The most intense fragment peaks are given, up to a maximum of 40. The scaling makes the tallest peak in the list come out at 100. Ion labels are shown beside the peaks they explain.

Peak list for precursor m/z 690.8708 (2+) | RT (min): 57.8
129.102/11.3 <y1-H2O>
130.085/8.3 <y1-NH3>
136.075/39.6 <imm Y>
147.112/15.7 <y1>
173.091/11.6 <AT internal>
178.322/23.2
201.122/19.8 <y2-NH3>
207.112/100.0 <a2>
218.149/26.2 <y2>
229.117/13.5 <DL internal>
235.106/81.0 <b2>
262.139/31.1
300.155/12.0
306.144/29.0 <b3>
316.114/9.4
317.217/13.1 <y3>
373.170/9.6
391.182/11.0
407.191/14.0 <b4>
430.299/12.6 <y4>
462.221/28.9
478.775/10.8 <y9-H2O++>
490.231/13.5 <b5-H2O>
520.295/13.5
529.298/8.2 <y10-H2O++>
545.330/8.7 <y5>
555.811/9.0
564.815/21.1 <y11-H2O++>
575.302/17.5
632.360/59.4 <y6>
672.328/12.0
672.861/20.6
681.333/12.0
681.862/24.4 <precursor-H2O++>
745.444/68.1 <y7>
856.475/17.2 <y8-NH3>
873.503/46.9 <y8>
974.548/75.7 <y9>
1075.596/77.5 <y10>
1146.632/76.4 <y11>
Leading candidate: AYATTQLSDLVAK
Match probability: 99%
Alternative assignments: n/a
PTMs: none
Molecular formula: C61H101N15O21
Precursor mass error: -1.9 ppm
Explained intensity: 81%
Measured neutral mass: 1379.727 Da

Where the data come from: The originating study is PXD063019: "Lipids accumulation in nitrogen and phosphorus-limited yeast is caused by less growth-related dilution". The study's record names Yarrowia lipolytica and Rhodotorula toruloides. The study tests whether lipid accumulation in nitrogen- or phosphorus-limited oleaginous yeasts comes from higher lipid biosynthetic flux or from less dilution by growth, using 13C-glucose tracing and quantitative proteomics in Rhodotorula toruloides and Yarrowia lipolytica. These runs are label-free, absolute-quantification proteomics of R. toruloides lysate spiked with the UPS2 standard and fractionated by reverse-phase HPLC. Conditions of this sample: strain: IFO0880; material: cells; method: label-free data-dependent acquisition, Orbitrap Fusion Lumos. The proteins were cleaved with trypsin. The method of fragmentation was HCD.